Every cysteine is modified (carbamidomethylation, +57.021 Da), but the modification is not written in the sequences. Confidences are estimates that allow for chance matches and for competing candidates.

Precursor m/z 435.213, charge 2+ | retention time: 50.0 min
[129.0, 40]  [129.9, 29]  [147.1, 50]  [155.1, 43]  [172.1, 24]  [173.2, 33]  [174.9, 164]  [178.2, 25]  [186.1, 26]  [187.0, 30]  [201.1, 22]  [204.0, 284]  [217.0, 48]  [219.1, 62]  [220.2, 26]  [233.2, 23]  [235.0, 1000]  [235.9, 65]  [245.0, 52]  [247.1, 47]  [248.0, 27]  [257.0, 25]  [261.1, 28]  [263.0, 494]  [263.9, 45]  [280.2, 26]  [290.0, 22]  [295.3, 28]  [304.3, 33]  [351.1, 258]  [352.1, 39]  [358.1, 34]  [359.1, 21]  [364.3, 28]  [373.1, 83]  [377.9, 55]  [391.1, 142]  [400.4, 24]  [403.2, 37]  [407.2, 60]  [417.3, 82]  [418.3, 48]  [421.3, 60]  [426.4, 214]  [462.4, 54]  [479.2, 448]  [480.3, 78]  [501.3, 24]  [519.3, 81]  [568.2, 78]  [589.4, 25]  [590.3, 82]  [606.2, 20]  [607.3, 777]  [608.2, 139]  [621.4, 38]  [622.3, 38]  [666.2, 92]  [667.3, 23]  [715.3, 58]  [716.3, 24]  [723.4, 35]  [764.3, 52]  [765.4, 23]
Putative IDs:
#1 DFQQFGK [confident]
Elemental formula: C40H56N10O12 | Share of listed intensity explained: 70% | Backbone bonds with an ion: 5 of 6 | Taxon: Escherichia coli | Residues the ladder does not order: D1-F2
Annotation: 147.1 -> y1; 187.0 -> y2-NH3; 204.0 -> y2; 235.0 -> a2; 245.0 -> b2-H2O; 263.0 -> b2; 351.1 -> y3; 352.1 -> y3+i; 373.1 -> b3-H2O; 391.1 -> b3; 426.4 -> p-H2O^2; 479.2 -> y4; 480.3 -> y4+i; 519.3 -> b4; 590.3 -> y5-NH3; 607.3 -> y5; 608.2 -> y5+i; 666.2 -> b5; 667.3 -> b5+i

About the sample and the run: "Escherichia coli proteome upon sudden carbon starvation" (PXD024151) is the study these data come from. The sample was obtained from Escherichia coli. Experimental condition: material: cells. Peptides were generated by digestion with trypsin. Precursors were fragmented using CID; instrument: LTQ Orbitrap Elite. Fragment tolerance: 0.5 m/z.